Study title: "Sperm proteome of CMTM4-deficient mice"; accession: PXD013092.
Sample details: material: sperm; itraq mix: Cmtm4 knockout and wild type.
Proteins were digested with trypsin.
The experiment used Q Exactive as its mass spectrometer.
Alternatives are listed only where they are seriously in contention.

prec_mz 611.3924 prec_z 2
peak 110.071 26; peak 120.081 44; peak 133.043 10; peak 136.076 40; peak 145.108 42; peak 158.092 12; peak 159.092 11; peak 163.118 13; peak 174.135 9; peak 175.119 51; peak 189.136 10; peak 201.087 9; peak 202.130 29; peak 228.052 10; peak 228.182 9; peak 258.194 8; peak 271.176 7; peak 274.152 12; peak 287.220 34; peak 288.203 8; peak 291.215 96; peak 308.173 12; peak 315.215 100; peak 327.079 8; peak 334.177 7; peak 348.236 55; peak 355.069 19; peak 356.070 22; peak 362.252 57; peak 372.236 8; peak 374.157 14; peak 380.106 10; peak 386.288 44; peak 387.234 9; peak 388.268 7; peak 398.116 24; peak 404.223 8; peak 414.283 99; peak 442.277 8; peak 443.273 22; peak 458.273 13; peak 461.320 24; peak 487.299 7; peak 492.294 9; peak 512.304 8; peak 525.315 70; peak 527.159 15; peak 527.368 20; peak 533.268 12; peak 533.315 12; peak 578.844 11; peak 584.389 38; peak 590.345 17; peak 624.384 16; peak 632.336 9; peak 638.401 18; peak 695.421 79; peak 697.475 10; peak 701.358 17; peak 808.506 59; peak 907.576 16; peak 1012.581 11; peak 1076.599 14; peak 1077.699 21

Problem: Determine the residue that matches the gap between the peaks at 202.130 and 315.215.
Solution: A residue mass of 113.084, that of leucine or isoleucine (L/I), matches the observed gap of 113.085.

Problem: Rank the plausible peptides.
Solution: (itraq4)-GLVLGIYAK(itraq4) (very high, 99%)

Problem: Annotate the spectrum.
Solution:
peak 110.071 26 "?"; peak 120.081 44 "?"; peak 133.043 10 "?"; peak 136.076 40 "Y immonium"; peak 145.108 42 "intact tag"; peak 158.092 12 "?"; peak 159.092 11 "?"; peak 163.118 13 "?"; peak 174.135 9 "a1+"; peak 175.119 51 "?"; peak 189.136 10 "?"; peak 201.087 9 "?"; peak 202.130 29 "b1+"; peak 228.052 10 "?"; peak 228.182 9 "?"; peak 258.194 8 "?"; peak 271.176 7 "?"; peak 274.152 12 "?"; peak 287.220 34 "a2+"; peak 288.203 8 "?"; peak 291.215 96 "y1+"; peak 308.173 12 "?"; peak 315.215 100 "b2+"; peak 327.079 8 "?"; peak 334.177 7 "GIY internal"; peak 348.236 55 "?"; peak 355.069 19 "?"; peak 356.070 22 "?"; peak 362.252 57 "y2+"; peak 372.236 8 "?"; peak 374.157 14 "?"; peak 380.106 10 "?"; peak 386.288 44 "a3+"; peak 387.234 9 "?"; peak 388.268 7 "?"; peak 398.116 24 "?"; peak 404.223 8 "?"; peak 414.283 99 "b3+"; peak 442.277 8 "?"; peak 443.273 22 "?"; peak 458.273 13 "?"; peak 461.320 24 "?"; peak 487.299 7 "?"; peak 492.294 9 "?"; peak 512.304 8 "?"; peak 525.315 70 "y3+"; peak 527.159 15 "?"; peak 527.368 20 "b4+"; peak 533.268 12 "?"; peak 533.315 12 "?"; peak 578.844 11 "?"; peak 584.389 38 "b5+"; peak 590.345 17 "?"; peak 624.384 16 "?"; peak 632.336 9 "?"; peak 638.401 18 "y4+"; peak 695.421 79 "y5+"; peak 697.475 10 "b6+"; peak 701.358 17 "?"; peak 808.506 59 "y6+"; peak 907.576 16 "y7+"; peak 1012.581 11 "?"; peak 1076.599 14 "?"; peak 1077.699 21 "?"